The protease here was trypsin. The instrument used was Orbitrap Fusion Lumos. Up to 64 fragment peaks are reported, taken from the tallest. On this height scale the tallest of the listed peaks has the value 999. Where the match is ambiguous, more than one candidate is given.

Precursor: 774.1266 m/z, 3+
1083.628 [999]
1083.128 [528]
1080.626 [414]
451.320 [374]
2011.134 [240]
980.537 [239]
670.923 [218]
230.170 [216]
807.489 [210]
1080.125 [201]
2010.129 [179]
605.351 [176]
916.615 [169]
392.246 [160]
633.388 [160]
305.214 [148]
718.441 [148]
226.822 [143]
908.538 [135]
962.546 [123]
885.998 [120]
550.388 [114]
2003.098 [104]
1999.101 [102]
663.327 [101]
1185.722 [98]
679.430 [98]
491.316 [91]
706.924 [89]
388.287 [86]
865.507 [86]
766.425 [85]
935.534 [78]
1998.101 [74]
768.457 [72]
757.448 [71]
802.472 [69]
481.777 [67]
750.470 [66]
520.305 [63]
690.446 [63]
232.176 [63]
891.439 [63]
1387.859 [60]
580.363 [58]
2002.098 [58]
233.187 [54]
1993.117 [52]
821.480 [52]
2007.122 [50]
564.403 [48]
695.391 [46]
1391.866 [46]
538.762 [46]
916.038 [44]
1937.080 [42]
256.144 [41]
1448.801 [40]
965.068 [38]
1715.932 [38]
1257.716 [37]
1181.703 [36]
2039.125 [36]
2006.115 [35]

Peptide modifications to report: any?
Yes (a TMTpro tag on the N-terminus, a TMTpro tag on K7 and a TMTpro tag on K13).

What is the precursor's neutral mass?
Result 2319.358 Da; calc: (m/z − 1.00728) × 3.

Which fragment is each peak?
451.320 = y1 | 550.388 = y2 | 679.430 = y3 | 750.470 = y4 | 807.489 = y5 | 908.538 = y6 | 670.923 = y7++ | 965.068 = y12++ | 392.246 = b1 | 491.316 = b2 | 718.441 = b4 | 865.507 = b5 | 980.537 = b6 | 706.924 = b7++ | 757.448 = b8++ | 821.480 = b10++ | 885.998 = b11++ | 935.534 = b12++ | 690.446 = a4 | 768.457 = p-NH3+++ | 305.214 = tag ion

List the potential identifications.
  [TMTpro]-SVNIFDK[TMTpro]TGAEVK[TMTpro] (prob. 99%)
Probably mixed in: [TMTpro]-GEGDIDNAPWPVADEK[TMTpro] (3+, m/z 774.40): 580.363 = y2 | 663.327 = b4 | 695.391 = y3 | 766.425 = y4 | 891.439 = b6 | 962.546 = y6